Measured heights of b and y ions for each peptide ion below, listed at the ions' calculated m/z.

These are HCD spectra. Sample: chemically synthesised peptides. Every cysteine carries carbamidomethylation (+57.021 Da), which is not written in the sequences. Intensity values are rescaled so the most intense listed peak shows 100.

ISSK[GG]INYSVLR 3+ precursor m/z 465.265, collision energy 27
-----
175.119 14 = y1
201.123 23 = b2
288.203 22 = y2
319.187 8 = y5++
379.214 3 = b6++
387.271 36 = y3
474.303 100 = y4
530.293 17 = b4
553.819 18 = y8++
597.336 15 = y9++
637.367 61 = y5
640.852 31 = y10++
643.377 10 = b5
751.410 54 = y6
757.420 12 = b6
864.494 34 = y7
920.484 3 = b7
1106.632 3 = y8
-----

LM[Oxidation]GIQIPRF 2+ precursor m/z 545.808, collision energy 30
-----
166.086 24 = y1
261.127 25 = b2
318.148 34 = b3
322.187 3 = y2
419.240 44 = y3
431.232 7 = b4
463.268 2 = b8++
489.266 15 = y8++
532.324 18 = y4
559.291 6 = b5
660.383 47 = y5
672.375 3 = b6
773.467 9 = y6
830.488 100 = y7
977.524 6 = y8
-----

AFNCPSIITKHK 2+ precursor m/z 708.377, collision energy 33
-----
147.113 15 = y1
219.113 29 = b2
284.172 22 = y2
333.156 28 = b3
412.267 7 = y3
462.287 9 = y8++
493.186 12 = b4
513.314 19 = y4
542.303 15 = y9++
599.324 12 = y10++
626.398 16 = y5
672.858 7 = y11++
739.482 4 = y6
826.515 10 = y7
923.567 100 = y8
1083.598 13 = y9
1197.641 12 = y10
-----

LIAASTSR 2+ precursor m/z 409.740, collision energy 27
-----
175.119 3 = y1
227.175 17 = b2
298.213 4 = b3
363.199 1 = y3
450.231 8 = y4
521.268 14 = y5
592.305 100 = y6
705.389 7 = y7
-----

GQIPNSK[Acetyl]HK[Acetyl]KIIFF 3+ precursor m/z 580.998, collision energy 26
-----
166.086 4 = y1
186.087 46 = b2
299.171 7 = b3
313.155 6 = y2
426.239 1 = y3
616.364 1 = y9++
658.378 1 = b11++
673.385 2 = y10++
714.920 3 = b12++
721.911 100 = y11++
778.453 31 = y12++
788.454 3 = b13++
-----

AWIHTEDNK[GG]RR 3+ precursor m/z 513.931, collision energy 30
-----
175.119 3 = y1
258.124 35 = b2
344.204 11 = y4++
401.718 3 = y5++
466.239 4 = y6++
508.267 8 = b4
516.763 31 = y7++
585.292 100 = y8++
641.834 95 = y9++
687.401 3 = y4
734.874 8 = y10++
853.384 1 = b7
-----